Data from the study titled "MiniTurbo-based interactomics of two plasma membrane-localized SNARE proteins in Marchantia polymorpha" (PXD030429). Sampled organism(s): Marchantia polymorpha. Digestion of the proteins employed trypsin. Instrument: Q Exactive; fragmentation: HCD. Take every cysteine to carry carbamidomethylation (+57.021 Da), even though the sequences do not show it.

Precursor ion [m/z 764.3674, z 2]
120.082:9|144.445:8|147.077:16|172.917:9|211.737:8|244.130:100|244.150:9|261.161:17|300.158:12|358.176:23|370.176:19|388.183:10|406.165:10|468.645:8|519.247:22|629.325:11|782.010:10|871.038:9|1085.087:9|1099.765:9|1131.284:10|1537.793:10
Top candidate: SASAAVAADPETVNPQ (confidence 90%)
Modifications: none
Precursor error: -0.7 ppm
Matched intensity: 52%
Bond coverage: 5 of 15
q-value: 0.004
Protein: CYRIA/CYRIB Rac1 binding domain-containing protein (Mp_5g00460, A0AAF6BDG3)
Protein's organism: Marchantia polymorpha
Cleavage: one end was not made by the enzyme
Residues the ladder does not order: S1-A5, V6-A8, D9-V13
Ion assignments: 244.130 is y2+, 358.176 is y3+, 370.176 is b5-H2O+, 147.077 is y1+, 629.325 is b8+, 388.183 is b5+